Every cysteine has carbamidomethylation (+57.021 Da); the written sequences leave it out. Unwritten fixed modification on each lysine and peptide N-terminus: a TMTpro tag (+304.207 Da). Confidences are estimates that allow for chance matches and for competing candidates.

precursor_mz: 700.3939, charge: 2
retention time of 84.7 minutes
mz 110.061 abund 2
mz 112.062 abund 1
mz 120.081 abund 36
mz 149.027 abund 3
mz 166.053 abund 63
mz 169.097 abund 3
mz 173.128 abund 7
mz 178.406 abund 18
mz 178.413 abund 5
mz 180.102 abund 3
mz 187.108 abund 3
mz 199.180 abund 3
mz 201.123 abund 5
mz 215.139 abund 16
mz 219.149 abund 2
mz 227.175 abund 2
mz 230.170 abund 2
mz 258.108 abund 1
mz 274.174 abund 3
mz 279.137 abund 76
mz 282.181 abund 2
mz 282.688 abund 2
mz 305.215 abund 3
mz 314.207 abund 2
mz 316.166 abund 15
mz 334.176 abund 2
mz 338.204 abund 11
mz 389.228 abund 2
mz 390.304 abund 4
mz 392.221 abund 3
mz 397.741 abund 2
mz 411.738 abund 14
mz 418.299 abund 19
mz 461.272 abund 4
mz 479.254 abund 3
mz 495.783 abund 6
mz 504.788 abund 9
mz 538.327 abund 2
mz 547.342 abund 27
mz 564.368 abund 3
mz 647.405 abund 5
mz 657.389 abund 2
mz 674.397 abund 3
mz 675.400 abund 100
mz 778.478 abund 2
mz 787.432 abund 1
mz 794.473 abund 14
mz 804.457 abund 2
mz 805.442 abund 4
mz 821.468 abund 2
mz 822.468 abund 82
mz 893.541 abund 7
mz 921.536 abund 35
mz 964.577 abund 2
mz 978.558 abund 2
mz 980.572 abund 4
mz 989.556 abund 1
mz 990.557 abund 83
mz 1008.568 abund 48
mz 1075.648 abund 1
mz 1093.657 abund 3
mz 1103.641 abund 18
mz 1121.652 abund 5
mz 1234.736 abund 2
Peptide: LEQFVSILM[Oxidation] 99%
Modified residues: oxidation on M9
Formula: C58[13C]7H107N11[15N]2O18S
Calculated monoisotopic mass: 1398.7753 Da
Matched intensity: 87%
Backbone bonds with an ion: 8 of 8
Termini: one end was not made by the enzyme
Residues whose order the peaks leave open: none
Fragment assignments: imm. F = 120.081, y1 = 166.053, internal VS-H2O = 169.097, internal SI-CO = 173.128, internal VS = 187.108, internal IL-CO = 199.180, internal SI = 201.123, y2-CH4SO = 215.139, internal IL = 227.175, internal EQ = 258.108, y2 = 279.137, cleaved tag = 305.215, internal SIL = 314.207, internal FVS-H2O = 316.166, internal FVS = 334.176, a1 = 390.304, y3 = 392.221, b1 = 418.299, y4 = 479.254, b2 = 547.342, a3 = 647.405, b3-H2O = 657.389, b3 = 675.400, a4 = 794.473, b4-H2O = 804.457, b4-NH3 = 805.442, b4 = 822.468, a5 = 893.541, b5 = 921.536, a6 = 980.572, b6-H2O = 990.557, b6 = 1008.568, a7 = 1093.657, b7-H2O = 1103.641, b7 = 1121.652, b8 = 1234.736

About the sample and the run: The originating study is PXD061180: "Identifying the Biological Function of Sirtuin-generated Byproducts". Organism(s): Homo sapiens. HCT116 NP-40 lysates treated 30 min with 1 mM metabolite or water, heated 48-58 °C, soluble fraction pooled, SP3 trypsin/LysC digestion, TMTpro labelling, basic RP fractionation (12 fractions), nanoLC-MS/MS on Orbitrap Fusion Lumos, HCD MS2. Sample details: strain: HCT116; material: cell lysate; extract: soluble fraction after 48-58 °C heat gradient; multiplexed treatments: water control, O-acetyl-ADP-ribose, ADP-ribose, nicotinamide, NAD, AMP (1 mM each). The digest was prepared with trypsin. Which instrument and fragmentation? Orbitrap Fusion Lumos and HCD.